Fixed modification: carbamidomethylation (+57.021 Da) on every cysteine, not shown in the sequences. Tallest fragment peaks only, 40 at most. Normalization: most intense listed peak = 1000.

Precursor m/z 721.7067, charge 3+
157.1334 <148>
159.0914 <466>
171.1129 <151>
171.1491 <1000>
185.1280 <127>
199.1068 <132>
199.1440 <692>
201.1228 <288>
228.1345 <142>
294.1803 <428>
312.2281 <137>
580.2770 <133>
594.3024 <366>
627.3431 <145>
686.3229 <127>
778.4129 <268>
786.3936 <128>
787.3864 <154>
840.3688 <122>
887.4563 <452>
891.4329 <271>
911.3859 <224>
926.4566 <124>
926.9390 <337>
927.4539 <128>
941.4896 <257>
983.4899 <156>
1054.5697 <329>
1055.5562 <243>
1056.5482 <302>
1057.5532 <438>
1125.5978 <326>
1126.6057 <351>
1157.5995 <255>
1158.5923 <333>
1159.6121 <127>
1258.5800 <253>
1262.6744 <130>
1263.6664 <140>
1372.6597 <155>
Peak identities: 294.18 is y2 +FK, 594.30 is y4 +NW, 778.41 is y6 +AL, 941.49 is y7 +Y, 1054.57 is y8 +L, 1125.60 is y9 +A, 1262.67 is y10 +H, 926.46 is y16++, 199.14 is b2 +VV, 312.23 is b3 +I, 171.15 is a2, 157.13 is internal IA-CO, 185.13 is internal IA, 228.13 is internal LN, 159.09 is imm(W), 1126.61 is y9 13C
Proposed sequence: VVIAMDGSQHALYALNWFK (99%)
Monoisotopic mass: 2162.0983 Da
Explained intensity: 50%
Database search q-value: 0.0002
Precursor neutral mass: 2162.098 Da
Residues the ladder does not order: A4-Q9, A14-L15, N16-W17, F18-K19

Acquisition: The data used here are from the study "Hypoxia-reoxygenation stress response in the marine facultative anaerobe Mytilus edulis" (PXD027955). Organism(s): Mytilus edulis. Experimental condition: material: digestive gland mitochondria; extract: phosphoprotein enrichment; treatment: hypoxia-reoxygenation (10 min anoxia, 15 min reoxygenation). The protein sample was treated with trypsin for digestion. Mass spectrometer used: Q Exactive.